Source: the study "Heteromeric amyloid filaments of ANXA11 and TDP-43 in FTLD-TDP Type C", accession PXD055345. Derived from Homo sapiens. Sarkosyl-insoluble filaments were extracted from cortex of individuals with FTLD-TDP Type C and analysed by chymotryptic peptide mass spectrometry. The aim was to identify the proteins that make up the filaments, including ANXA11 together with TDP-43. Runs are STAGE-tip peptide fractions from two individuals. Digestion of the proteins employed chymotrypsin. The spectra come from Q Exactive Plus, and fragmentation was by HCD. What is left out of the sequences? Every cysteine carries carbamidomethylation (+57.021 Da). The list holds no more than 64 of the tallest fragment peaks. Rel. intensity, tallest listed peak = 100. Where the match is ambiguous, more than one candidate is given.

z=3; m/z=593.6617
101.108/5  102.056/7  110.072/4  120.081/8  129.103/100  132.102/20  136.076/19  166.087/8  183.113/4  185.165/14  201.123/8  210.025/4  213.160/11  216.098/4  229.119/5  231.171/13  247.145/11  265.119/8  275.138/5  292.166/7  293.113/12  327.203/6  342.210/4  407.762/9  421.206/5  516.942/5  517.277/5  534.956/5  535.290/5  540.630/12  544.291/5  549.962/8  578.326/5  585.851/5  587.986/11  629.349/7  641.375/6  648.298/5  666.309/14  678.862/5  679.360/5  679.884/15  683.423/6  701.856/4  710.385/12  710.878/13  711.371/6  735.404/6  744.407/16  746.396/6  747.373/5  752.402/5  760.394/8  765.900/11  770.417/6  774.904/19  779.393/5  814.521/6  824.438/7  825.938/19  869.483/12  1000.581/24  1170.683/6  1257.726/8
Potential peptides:
1. KYETSGIGEARVKEVL (0.99)
Modifications: none
Cleavages seen: 11 of 15
Source protein: Syntaxin-binding protein 1 (STXBP1, P61764)
Taxon: Homo sapiens
Measured neutral mass: 1777.963 Da
Assigned peaks: y9 = 1000.581, y1 = 132.102, y15^2+ = 825.938, Y immonium = 136.076, b14^2+ = 774.904, y14^2+ = 744.407, y13^2+ = 679.884, b6 = 666.309, y2 = 231.171, int(YE) = 293.113, b13^2+ = 710.385, precursor-17^3+ = 587.986, y2-18 = 213.160, b14-18^2+ = 765.900, y7^2+ = 407.762, int(EV-28) = 201.123, y12 = 1257.726, int(YE-28) = 265.119, E immonium = 102.056, b15^2+ = 824.438, b2 = 292.166, y11 = 1170.683, y7 = 814.521, y14-18^2+ = 735.404, y11^2+ = 585.851, int(EV) = 229.119, b2-17 = 275.138, a1 = 101.108, b3 = 421.206, b7 = 779.393, b6-18 = 648.298